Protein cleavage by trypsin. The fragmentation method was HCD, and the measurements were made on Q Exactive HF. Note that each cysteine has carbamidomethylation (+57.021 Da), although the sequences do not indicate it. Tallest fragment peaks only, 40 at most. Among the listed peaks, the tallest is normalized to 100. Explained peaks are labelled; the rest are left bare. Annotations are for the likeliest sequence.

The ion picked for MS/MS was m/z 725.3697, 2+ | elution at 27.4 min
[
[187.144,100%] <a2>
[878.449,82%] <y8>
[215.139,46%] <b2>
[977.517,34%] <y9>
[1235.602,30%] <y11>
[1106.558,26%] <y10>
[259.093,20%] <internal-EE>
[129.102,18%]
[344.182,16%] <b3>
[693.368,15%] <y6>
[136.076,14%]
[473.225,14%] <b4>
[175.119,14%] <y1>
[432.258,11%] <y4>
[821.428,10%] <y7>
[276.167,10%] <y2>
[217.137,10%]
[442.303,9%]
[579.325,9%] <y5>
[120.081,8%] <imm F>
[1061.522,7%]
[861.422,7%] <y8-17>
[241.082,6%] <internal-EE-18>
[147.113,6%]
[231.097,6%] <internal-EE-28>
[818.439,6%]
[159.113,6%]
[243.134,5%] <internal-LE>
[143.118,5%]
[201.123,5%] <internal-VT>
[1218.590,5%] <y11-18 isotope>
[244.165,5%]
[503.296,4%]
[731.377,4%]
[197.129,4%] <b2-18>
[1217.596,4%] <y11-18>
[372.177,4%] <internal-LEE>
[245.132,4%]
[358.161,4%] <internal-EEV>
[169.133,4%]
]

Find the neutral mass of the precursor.
1448.725 Da, calculated as (m/z − 1.00728) × 2.

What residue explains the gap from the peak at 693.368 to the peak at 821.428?
Observed difference: 128.060. Matching residue: glutamine (Q). Residue mass: 128.059.

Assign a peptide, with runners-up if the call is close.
{"TLEEVGQNFGVTR": "99%"}

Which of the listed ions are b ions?
b2, b3 and b4.

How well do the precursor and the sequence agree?
The theoretical m/z is 725.3703, which gives an error of -0.8 ppm.

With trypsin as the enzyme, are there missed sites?
Count: 0.